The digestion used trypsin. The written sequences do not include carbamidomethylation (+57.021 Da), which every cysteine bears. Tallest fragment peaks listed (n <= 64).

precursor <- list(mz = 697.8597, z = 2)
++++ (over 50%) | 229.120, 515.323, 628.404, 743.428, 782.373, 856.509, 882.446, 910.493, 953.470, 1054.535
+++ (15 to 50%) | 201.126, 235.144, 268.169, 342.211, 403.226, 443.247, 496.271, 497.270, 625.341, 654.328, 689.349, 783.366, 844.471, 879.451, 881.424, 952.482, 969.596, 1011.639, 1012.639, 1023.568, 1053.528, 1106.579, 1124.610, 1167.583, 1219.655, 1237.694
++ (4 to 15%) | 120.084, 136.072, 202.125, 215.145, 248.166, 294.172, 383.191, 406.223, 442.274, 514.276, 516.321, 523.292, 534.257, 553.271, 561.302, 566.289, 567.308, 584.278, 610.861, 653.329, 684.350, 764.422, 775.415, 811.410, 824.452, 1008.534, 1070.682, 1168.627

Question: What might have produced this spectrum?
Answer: DLLTAVESYANAK [99%]

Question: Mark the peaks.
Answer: y4 = 403.226 | y5 = 566.289 | y6 = 653.329 | y7 = 782.373 | y8 = 881.424 | y9 = 952.482 | y10 = 1053.528 | b2 = 229.120 | b4 = 443.247 | b5-H2O = 496.271 | b8-H2O = 811.410 | a2 = 201.126 | prec-NH3++ = 689.349